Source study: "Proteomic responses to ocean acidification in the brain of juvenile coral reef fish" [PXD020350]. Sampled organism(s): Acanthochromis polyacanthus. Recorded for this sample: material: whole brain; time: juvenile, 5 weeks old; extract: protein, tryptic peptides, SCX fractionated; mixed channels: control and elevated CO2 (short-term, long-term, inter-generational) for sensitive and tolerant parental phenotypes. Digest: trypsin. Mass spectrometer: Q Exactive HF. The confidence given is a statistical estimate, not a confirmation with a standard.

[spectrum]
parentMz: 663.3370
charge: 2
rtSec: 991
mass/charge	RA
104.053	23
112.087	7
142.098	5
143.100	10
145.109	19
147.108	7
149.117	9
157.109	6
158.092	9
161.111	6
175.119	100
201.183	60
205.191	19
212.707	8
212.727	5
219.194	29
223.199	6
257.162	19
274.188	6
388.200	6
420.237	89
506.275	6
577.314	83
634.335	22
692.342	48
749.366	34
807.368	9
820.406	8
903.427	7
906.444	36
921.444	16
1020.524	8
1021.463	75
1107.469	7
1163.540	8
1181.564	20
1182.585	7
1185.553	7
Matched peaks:
| m/z | ion |
|---|---|
| 104.053 | imm(M) |
| 112.087 | imm(R-NH3) |
| 157.109 | y1-H2O+ |
| 158.092 | y1-NH3+ |
| 175.119 | y1+ |
| 257.162 | y2-NH3+ |
| 274.188 | y2+ |
| 388.200 | y3-NH3+ |
| 420.237 | b1+ |
| 506.275 | y4+ |
| 577.314 | y5+ |
| 634.335 | b3+ |
| 692.342 | y6+ |
| 749.366 | b4+ |
| 807.368 | y7+ |
| 820.406 | b5+ |
| 903.427 | b6-H2O+ |
| 906.444 | y8+ |
| 921.444 | b6+ |
Matches:
  (itraq8)-DVDDATMVR	firm
Modified residues: an iTRAQ 8-plex tag on the N-terminus; Precursor error: -0.4 ppm; Bonds covered: 8 of 8; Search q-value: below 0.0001; Protein: Internexin neuronal intermediate filament protein, alpha b (A0A3Q1F529); Stretches of unproven order: none